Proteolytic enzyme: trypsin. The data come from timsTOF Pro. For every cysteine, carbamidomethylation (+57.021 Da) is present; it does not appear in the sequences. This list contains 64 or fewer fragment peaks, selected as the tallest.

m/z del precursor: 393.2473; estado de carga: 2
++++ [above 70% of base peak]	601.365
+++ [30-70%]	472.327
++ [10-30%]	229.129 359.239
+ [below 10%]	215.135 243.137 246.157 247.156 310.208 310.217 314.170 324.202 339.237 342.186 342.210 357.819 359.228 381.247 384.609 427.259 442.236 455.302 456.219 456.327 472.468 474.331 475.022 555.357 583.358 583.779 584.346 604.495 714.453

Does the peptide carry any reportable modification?
No reportable modification.

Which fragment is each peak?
{"y2 +AR": 246.157, "y3 +L": 359.239, "y4 +I": 472.327, "y5 +E": 601.365, "y6 +L": 714.453, "b3 +ALE": 314.170, "b4 +I": 427.259, "y2-NH3": 229.129, "y3-NH3": 342.210, "y4-NH3": 455.302, "y5-H2O": 583.358, "y5-NH3": 584.346}

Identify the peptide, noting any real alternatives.
ALEILAR - 95%

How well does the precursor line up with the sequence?
The calculated m/z is 393.2476, so the error is -0.8 ppm.

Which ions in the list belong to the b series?
b3 and b4.

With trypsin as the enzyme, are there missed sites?
None.